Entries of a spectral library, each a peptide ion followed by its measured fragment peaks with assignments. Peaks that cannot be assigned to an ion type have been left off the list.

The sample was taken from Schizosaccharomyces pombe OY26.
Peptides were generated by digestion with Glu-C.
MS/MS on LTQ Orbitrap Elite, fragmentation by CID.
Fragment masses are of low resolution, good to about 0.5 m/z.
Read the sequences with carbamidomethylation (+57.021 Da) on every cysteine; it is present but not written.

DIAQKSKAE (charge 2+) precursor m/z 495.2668
148.18(48) y1
201.03(777) a2
219.00(189) y2
229.04(294) b2
300.08(126) b3
347.19(88) y3
381.31(999) y7^2+
421.85(300) b8^2+
428.29(62) b4
434.21(293) y4
435.16(66) y4 M+1
437.84(519) y8^2+
562.32(422) y5
563.31(100) y5 M+1
643.41(73) b6
672.38(49) y6-H2O
673.33(179) y6-NH3
690.39(167) y6
691.54(62) y6 M+1
761.42(550) y7
762.44(218) y7 M+1
771.41(101) b7
772.40(46) b7 M+1
842.47(58) b8
Confidence: secure, 99%

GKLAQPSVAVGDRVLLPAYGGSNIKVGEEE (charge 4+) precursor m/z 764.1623
498.32(23) b5
690.38(300) y6
691.35(80) y6 M+1
789.10(638) b24^3+
803.43(999) y7
831.78(117) b25^3+
864.87(321) b26^3+
883.96(130) b27^3+
887.51(545) b18^2+
917.50(71) y8
918.40(26) y8 M+1
926.93(382) b28^3+
968.87(239) b19^2+
969.94(418) b29^3+
1023.56(84) y19^2+
1025.58(25) b21^2+
1118.45(38) y11
1251.68(111) a13
Confidence: secure, 99%